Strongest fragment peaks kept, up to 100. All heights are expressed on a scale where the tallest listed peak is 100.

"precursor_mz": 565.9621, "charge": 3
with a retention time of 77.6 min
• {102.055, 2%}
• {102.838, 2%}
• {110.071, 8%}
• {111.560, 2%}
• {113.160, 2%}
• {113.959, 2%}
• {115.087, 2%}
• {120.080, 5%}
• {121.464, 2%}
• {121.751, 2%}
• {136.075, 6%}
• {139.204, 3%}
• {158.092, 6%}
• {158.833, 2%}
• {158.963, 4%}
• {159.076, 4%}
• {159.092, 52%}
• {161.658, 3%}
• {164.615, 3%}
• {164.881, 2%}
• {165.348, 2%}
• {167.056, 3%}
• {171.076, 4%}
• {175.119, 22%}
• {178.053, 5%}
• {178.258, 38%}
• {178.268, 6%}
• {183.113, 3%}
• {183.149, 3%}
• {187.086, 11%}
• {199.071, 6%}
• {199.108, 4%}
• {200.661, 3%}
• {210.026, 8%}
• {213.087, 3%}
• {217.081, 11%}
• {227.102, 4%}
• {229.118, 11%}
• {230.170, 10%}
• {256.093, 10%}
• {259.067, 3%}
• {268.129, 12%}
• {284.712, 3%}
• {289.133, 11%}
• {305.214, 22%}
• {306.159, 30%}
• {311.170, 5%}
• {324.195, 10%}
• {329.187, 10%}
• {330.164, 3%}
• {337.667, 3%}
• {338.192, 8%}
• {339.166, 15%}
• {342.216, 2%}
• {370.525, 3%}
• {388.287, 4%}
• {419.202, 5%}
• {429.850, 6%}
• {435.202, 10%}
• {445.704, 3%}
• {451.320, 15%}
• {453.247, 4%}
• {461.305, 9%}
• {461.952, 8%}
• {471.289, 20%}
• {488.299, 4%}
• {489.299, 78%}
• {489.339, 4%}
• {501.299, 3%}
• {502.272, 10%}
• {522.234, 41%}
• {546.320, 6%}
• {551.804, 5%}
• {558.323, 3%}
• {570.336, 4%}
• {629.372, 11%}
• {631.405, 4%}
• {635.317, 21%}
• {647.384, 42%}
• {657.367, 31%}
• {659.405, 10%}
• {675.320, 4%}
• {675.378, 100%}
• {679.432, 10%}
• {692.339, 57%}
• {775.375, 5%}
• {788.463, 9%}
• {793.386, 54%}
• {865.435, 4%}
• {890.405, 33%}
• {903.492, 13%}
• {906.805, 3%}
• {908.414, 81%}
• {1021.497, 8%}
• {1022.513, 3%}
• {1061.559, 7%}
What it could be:
#1 [TMTpro]-PSWIDTGLSEMR | very high, 99%
Modified residues: a TMTpro tag on the N-terminus | Mass error: +1.3 ppm | Share of listed intensity explained: 69% | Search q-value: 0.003 | Neutral mass: 1694.864 Da | Order not shown by the fragments: P1-S2
Fragment annotation: 675.378 is b3; 908.414 is y8; 489.299 is b2; 692.339 is y6; 793.386 is y7; 159.092 is immonium W; 647.384 is a3; 522.234 is y4; 890.405 is y8-18; 657.367 is b3-18; 306.159 is y2; 305.214 is intact tag; 175.119 is y1; 635.317 is y5; 471.289 is b2-18; 903.492 is b5; 229.118 is ID internal; 289.133 is y2-17; 217.081 is DT internal; 435.202 is y3; 461.305 is a2; 788.463 is b4; 1021.497 is y9; 1061.559 is b7; 158.092 is y1-17; 199.071 is DT-18 internal; 775.375 is y7-18; 159.076 is TG internal; 445.704 is y8-18(2+); 337.667 is y6-18(2+); 330.164 is IDT internal; 102.055 is immonium E

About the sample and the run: Species of origin: Mus musculus. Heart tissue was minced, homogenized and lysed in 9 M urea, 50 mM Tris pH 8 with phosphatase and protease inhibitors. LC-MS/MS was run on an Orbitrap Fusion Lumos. Sample conditions: material: heart. The proteins had been digested by trypsin. Instrument and fragmentation method: Orbitrap Fusion Lumos, HCD.